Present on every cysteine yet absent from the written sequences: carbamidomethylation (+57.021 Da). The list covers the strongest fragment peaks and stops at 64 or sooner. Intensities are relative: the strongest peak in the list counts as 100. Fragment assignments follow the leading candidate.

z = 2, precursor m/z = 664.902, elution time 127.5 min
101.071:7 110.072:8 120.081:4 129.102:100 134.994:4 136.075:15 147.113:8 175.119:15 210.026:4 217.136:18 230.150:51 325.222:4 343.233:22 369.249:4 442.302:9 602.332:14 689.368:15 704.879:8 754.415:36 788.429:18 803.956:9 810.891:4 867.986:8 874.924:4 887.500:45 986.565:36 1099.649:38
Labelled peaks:
m/z 147.113: y1 +K
m/z 602.332: y5
m/z 689.368: y6 +S
m/z 788.429: y7 +V
m/z 887.500: y8 +V
m/z 986.565: y9 +V
m/z 1099.649: y10 +L
m/z 230.150: b2 +TK
m/z 343.233: b3 +L
m/z 442.302: b4 +V
m/z 129.102: y1-H2O
m/z 325.222: b3-H2O
Best hit: TKLVVVSPWATK [firm]
Monoisotopic mass: 1327.7864 Da
Cleavages seen: 7 of 11
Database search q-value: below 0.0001
Protein match: Mannosyltransferase (PP_1780, Q88LZ6)
Position in protein: 820-831
Taxon: Pseudomonas putida
Precursor neutral mass: 1327.789 Da
Stretches of unproven order: T1-K2, P8-T11

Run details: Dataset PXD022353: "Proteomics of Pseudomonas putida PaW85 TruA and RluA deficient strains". The sample under study is from Pseudomonas putida KT2440. Recorded for this sample: strain: PaW85 (KT2440 isogenic); material: whole cells; genotype: wild type; medium: M9 glucose + casamino acids; time: mid-log phase. Cleavage enzyme: trypsin. Mass spectrometer: LTQ Orbitrap XL.